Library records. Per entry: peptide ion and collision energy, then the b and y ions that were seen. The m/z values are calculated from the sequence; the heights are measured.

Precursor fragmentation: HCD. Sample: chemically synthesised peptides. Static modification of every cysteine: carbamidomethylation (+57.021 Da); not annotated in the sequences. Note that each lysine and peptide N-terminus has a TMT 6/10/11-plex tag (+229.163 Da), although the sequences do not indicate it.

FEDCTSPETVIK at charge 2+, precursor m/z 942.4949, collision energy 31
376.276	999 "y1"
377.239	290 "b1"
489.360	420 "y2"
506.281	320 "b2"
588.428	180 "y3"
621.308	969 "b3"
689.476	240 "y4"
781.339	110 "b4"
882.386	280 "b5"
915.571	699 "y6"
969.419	619 "b6"
1002.603	280 "y7"
1103.651	160 "y8"
1195.514	220 "b8"
1263.682	609 "y9"
1296.562	150 "b9"
1378.708	230 "y10"
1395.630	300 "b10"
1507.751	220 "y11"
1508.714	450 "b11"

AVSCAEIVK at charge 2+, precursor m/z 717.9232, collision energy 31
301.207	500 "b1"
376.276	999 "y1"
400.276	500 "b2"
475.344	375 "y2"
487.308	250 "b3"
588.428	250 "y3"
647.338	125 "b4"
788.508	250 "y5"
847.418	500 "b6"
948.539	250 "y6"
960.502	500 "b7"
1035.571	500 "y7"
1059.571	500 "b8"
1134.639	375 "y8"

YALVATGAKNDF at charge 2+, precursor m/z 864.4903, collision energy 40
393.234	719 "b1"
464.271	999 "b2"
577.355	789 "b3"
667.416	10 "b9^2"
676.423	380 "b4"
724.437	10 "b10^2"
747.460	160 "b5"
752.414	90 "y4"
781.951	40 "b11^2"
823.451	50 "y5"
848.508	60 "b6"
880.473	100 "y6"
905.529	70 "b7"
976.567	30 "b8"
981.520	100 "y7"
1052.557	120 "y8"
1151.626	50 "y9"
1264.710	20 "y10"
1335.747	20 "y11"

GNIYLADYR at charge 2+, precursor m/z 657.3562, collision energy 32
175.119	80 "y1"
287.192	20 "b1"
338.182	999 "y2"
401.235	50 "b2"
514.319	110 "b3"
637.330	10 "y5"
677.382	130 "b4"
790.466	80 "b5"
800.394	20 "y6"
861.503	50 "b6"
913.478	20 "y7"
976.530	639 "b7"
1027.521	10 "y8"
1139.593	20 "b8"

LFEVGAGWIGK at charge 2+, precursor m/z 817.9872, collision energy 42
343.254	889 "b1"
376.276	609 "y1"
433.297	739 "y2"
490.323	460 "b2"
546.381	380 "y3"
619.365	999 "b3"
718.434	240 "b4"
732.461	130 "y4"
775.455	360 "b5"
789.482	220 "y5"
846.492	190 "b6"
860.519	90 "y6"
903.514	320 "b7"
917.541	230 "y7"
1016.609	100 "y8"
1089.593	110 "b8"
1145.652	70 "y9"
1202.677	40 "b9"
1292.720	60 "y10"

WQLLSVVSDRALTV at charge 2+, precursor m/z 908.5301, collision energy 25
416.250	545 "b1"
544.308	318 "b2"
559.356	954 "y5"
657.392	318 "b3"
707.406	363 "b10^2"
742.925	182 "b11^2"
761.415	318 "y7"
770.476	636 "b4"
799.467	818 "b12^2"
849.991	999 "b13^2"
857.508	272 "b5"
860.484	227 "y8"
956.577	227 "b6"
959.552	318 "y9"
1046.584	636 "y10"
1055.645	409 "b7"
1159.668	318 "y11"
1257.704	590 "b9"
1272.752	318 "y12"
1400.811	318 "y13"

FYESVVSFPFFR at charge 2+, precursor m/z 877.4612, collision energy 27
175.119	450 "y1"
322.187	80 "y2"
377.239	999 "b1"
469.256	30 "y3"
540.302	340 "b2"
566.309	420 "y4"
669.345	589 "b3"
713.377	170 "y5"
756.377	220 "b4"
800.409	350 "y6"
855.445	490 "b5"
899.477	390 "y7"
954.513	390 "b6"
998.546	100 "y8"
1041.545	230 "b7"
1085.578	350 "y9"
1188.614	170 "b8"
1214.620	150 "y10"
1377.684	330 "y11"
1432.735	50 "b10"
1579.803	50 "b11"

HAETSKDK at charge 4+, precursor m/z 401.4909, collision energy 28
184.118	230 "b1^2"
219.637	150 "b2^2"
246.155	40 "y2^2"
284.158	290 "b3^2"
334.682	60 "b4^2"
346.218	20 "y5^3"
367.229	729 "b1"
376.276	519 "y1"
378.198	10 "b5^2"
424.784	330 "y3^2"
438.266	280 "b2"
468.300	629 "y4^2"
491.303	280 "y2"
518.824	999 "y5^2"
567.309	130 "b3"
583.345	230 "y6^2"
614.340	20 "b7^2"
618.864	100 "y7^2"

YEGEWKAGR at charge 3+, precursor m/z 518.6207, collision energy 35
175.119	999 "y1"
232.140	90 "y2"
303.178	140 "y3"
330.721	70 "y4^2"
393.234	190 "b1"
423.761	719 "y5^2"
488.282	40 "y6^2"
516.793	589 "y7^2"
522.276	360 "b2"
579.298	250 "b3"
581.314	310 "y8^2"
626.342	749 "b6^2"
661.861	350 "b7^2"
690.372	829 "b8^2"
708.340	639 "b4"
894.419	80 "b5"
1032.579	60 "y7"
1161.621	60 "y8"

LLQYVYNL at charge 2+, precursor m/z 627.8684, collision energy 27
132.102	30 "y1"
246.145	300 "y2"
343.254	20 "b1"
409.208	160 "y3"
456.338	20 "b2"
584.397	270 "b3"
747.460	749 "b4"
846.529	999 "b5"
1009.592	440 "b6"
1123.635	60 "b7"

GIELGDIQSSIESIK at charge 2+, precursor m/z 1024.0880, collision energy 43
287.192	470 "b1"
376.276	539 "y1"
400.276	310 "b2"
489.360	150 "y2"
529.318	749 "b3"
576.392	260 "y3"
642.402	210 "b4"
699.424	120 "b5"
705.434	150 "y4"
814.451	999 "b6"
818.518	40 "y5"
905.551	40 "y6"
927.535	150 "b7"
992.583	50 "y7"
1055.593	100 "b8"
1120.641	40 "y8"
1142.625	60 "b9"
1229.657	50 "b10"
1233.725	30 "y9"
1342.742	30 "b11"

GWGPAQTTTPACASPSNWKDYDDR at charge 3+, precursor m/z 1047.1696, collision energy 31
175.119	579 "y1"
287.192	130 "b1"
290.146	999 "y2"
405.173	70 "y3"
473.271	240 "b2"
530.292	250 "b3"
568.236	500 "y4"
613.804	90 "y7^2"
670.825	40 "y8^2"
683.263	110 "y5"
698.382	150 "b5"
762.868	340 "y10^2"
806.384	180 "y11^2"
826.441	230 "b6"
921.918	80 "y13^2"
927.489	180 "b7"
1005.962	539 "y15^2"
1028.536	340 "b8"
1040.521	160 "y6"
1056.486	140 "y16^2"
1129.584	589 "b9"
1157.534	170 "y18^2"
1221.563	110 "y19^2"
1229.123	110 "b19^2"
1286.636	609 "b20^2"
1297.674	80 "b11"
1305.608	150 "y21^2"
1334.119	290 "y22^2"
1425.682	569 "b22^2"
1483.195	330 "b23^2"
1524.728	200 "y10"
1611.760	70 "y11"